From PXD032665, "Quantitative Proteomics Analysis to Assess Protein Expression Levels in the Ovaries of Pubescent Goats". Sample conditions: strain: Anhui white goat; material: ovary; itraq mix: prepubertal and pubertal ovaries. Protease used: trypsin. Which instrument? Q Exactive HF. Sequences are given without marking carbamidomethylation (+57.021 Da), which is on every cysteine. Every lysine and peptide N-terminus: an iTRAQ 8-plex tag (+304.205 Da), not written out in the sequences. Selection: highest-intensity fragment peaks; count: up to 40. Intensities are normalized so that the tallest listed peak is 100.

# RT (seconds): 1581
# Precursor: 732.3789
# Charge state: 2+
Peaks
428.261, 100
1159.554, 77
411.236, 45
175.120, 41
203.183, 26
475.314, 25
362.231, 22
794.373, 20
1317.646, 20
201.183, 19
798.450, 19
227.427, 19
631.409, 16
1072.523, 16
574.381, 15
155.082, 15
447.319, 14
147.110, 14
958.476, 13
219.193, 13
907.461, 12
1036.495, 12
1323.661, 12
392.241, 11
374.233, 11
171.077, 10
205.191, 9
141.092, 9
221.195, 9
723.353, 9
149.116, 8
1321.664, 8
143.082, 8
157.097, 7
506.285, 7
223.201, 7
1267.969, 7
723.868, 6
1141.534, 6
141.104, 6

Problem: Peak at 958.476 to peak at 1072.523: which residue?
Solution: Gap: 114.047 | Match: asparagine (N) | Residue mass: 114.043

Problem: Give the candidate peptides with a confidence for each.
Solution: SNCGALEPGVR
Assignment confidence: very strong, 99%
Next best: -

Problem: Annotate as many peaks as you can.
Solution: {"y1+": 175.120, "y4+": 428.261, "y8+": 798.450, "y9+": 958.476, "y10+": 1072.523, "b1+": 392.241, "b2+": 506.285, "b4+": 723.353, "b5+": 794.373, "b6+": 907.461, "b7+": 1036.495, "y4-NH3+": 411.236, "prec-NH3++": 723.868, "PG internal": 155.082, "GV internal": 157.097}

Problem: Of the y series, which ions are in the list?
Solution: y1, y4, y8, y9 and y10.